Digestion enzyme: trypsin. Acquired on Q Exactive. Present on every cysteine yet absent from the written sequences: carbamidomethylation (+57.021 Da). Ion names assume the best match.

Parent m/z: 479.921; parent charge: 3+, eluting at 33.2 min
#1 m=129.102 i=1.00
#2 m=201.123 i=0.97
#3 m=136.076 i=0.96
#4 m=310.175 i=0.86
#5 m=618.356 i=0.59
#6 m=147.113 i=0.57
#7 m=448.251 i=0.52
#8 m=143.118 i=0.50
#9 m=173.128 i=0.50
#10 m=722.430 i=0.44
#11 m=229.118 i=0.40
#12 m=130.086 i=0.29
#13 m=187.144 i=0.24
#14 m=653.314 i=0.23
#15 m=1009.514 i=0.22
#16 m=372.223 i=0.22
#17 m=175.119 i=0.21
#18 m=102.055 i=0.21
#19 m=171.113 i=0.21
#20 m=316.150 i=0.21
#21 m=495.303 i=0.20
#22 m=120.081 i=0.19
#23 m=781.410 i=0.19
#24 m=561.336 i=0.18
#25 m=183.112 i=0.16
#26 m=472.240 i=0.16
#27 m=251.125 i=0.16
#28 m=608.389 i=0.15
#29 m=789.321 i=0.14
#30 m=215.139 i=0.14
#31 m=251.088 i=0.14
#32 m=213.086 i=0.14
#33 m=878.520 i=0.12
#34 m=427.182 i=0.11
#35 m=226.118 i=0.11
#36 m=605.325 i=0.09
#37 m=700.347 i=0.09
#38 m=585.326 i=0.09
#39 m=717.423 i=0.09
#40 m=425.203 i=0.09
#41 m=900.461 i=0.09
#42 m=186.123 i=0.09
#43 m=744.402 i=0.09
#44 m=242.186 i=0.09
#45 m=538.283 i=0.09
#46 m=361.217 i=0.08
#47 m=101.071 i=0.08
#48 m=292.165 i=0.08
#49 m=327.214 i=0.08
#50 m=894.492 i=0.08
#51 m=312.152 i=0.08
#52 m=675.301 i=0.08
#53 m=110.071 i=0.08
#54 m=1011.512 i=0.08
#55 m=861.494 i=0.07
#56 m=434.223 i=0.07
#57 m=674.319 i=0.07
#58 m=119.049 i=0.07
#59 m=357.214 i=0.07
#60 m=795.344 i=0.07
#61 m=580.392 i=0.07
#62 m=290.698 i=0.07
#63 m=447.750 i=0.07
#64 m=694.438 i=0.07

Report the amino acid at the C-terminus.
The residue is lysine (K).

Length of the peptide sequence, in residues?
12 residues long.

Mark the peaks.
y1-H2O: 129.102
a2: 201.123
imm(Y): 136.076
y2: 310.175
y1: 147.113
b2: 229.118
y1-NH3: 130.086
y5: 653.314
y8: 1009.514
imm(E): 102.055
TVD internal: 316.150
y6: 781.410
DLKD internal: 472.240
y10²⁺: 605.325
y3: 425.203
b8: 900.461
y4: 538.283
y2-H2O: 292.165
y7: 894.492
b3-H2O: 312.152
DLK internal: 357.214
y7²⁺: 447.750

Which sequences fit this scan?
VETVDLKDIDYK (confidence 99%)